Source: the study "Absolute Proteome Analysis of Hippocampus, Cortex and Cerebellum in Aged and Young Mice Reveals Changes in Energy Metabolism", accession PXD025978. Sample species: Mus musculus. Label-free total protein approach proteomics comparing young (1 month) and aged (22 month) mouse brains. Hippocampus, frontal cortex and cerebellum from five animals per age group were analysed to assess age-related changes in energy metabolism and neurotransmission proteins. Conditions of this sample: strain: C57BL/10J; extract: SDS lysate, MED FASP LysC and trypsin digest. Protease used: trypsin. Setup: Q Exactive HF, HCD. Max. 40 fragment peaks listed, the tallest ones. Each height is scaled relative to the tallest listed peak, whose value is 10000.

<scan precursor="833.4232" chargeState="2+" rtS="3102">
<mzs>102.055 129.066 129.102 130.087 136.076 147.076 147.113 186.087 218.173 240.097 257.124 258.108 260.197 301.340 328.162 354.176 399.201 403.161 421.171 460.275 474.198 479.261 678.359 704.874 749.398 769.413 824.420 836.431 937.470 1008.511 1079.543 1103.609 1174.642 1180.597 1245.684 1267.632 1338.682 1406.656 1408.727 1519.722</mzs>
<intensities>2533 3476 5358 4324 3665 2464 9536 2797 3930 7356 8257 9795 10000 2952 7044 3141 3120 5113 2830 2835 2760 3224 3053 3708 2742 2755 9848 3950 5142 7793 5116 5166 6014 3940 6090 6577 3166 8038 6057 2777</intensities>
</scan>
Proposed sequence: EQYAASLARSEAELK (0.99)
PTMs: none; Protein's organism: Mus musculus
Interpreted peaks: 260.197 = y2 | 824.420 = precursor-H2O 2+ | 258.108 = b2 | 147.113 = y1 | 1406.656 = b13 | 240.097 = b2-H2O | 1245.684 = y12 | 1408.727 = y13 | 1174.642 = y11 | 129.102 = y1-H2O | 1103.609 = y10 | 403.161 = b3-H2O | 130.087 = y1-NH3 | 704.874 = y13 2+ | 136.076 = imm(Y) | 460.275 = y4 | 421.171 = b3 | 1519.722 = b14 | 474.198 = b4-H2O | 102.055 = a1